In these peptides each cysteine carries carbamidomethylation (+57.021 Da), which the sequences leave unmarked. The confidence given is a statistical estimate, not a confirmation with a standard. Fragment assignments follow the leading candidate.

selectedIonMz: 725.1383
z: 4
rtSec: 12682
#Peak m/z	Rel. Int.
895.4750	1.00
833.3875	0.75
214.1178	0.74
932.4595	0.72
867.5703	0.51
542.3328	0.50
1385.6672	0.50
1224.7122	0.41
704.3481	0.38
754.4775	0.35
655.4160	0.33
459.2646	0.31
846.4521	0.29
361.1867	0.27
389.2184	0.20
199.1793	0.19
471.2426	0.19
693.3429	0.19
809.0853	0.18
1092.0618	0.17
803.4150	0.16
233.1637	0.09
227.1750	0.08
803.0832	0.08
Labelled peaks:
- y(4)+, 459.2646
- y(6)+, 704.3481
- y(7)+, 833.3875
- y(8)+, 932.4595
- y(12)+, 1385.6672
- y(12)++, 693.3429
- y(20)++, 1092.0618
- y(23)+++, 846.4521
- y(24)+++, 895.4750
- b(2)+, 214.1178
- b(3)+, 361.1867
- internal-FLQ, 389.2184
Top hit: NVFLQLNADKIAGKPENIVENMINGR
Posterior probability: 0.90
PTMs: none
Formula: C126H209N37O39S
Monoisotopic mass: 2896.5229 Da
Explained intensity: 64%
Bonds covered: 8 of 25
Protein match: Elongation factor Ts (tsf, Q88MH9)
Protein positions: 196-221
Organism: Pseudomonas putida
Observed mass: 2896.524 Da
Residues whose order the peaks leave open: N1-V2, L4-L6, N7-K14, P15-I18, N21-M22, I23-R26
Another precursor seems to contribute: LIEDILVLPQGLK [z=2] - b(2)+ 227.1750, b(4)+ 471.2426, y(6)+ 655.4160, y(7)+ 754.4775, y(11)+ 1224.7122

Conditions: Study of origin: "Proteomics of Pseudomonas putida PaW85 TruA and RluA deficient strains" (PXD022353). Taxonomy: Pseudomonas putida KT2440. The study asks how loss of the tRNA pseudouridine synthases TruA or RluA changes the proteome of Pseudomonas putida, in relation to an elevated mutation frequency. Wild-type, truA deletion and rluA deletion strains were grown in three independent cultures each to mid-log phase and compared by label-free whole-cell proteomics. The sample: strain: PaW85 (KT2440 isogenic); material: whole cells; genotype: truA deletion; medium: M9 glucose + casamino acids; time: mid-log phase. Digest: trypsin. Data were collected on LTQ Orbitrap XL.